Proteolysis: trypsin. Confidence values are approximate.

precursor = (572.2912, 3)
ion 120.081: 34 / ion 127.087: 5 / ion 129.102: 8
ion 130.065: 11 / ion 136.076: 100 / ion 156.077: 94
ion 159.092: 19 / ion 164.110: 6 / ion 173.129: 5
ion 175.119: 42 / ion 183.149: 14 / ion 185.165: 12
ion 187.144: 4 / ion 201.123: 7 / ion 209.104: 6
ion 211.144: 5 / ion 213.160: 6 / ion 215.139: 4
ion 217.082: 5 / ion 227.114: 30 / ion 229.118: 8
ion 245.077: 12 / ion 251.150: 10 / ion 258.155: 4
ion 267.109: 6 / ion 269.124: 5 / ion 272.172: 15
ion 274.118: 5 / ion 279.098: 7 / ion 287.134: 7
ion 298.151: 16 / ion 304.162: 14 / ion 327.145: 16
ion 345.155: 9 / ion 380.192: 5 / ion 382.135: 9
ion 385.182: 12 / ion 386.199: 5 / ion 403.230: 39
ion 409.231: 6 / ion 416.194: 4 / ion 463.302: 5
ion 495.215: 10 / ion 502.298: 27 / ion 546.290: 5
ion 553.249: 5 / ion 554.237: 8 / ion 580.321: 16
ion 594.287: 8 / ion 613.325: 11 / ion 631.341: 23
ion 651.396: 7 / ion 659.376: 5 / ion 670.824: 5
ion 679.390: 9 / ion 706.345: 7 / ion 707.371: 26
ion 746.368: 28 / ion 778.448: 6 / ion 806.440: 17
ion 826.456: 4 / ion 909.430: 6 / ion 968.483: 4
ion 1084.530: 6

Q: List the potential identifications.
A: LVLHEDVYDEVVER
Posterior probability: 99%

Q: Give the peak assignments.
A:
Imm-Y 136.076
y1 175.119
y3 403.230
y6 746.368
y4 502.298
b6 707.371
y5 631.341
b7 806.440
y2 304.162
internal-ED 245.077
a2 185.165
y5-H2O 613.325
internal-LHED 495.215
internal-LH 251.150
internal-HED 382.135
internal-EV 229.118
y2-NH3 287.134
internal-EV-CO 201.123
internal-YD 279.098
a7 778.448
b2 213.160
y7 909.430
b9 1084.530
internal-HE 267.109
y3-NH3 386.199
b4 463.302
internal-ED-CO 217.082
internal-LHE 380.192

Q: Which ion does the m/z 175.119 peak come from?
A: m/z 175.119, ion y1, the last residue (R), charge 1+.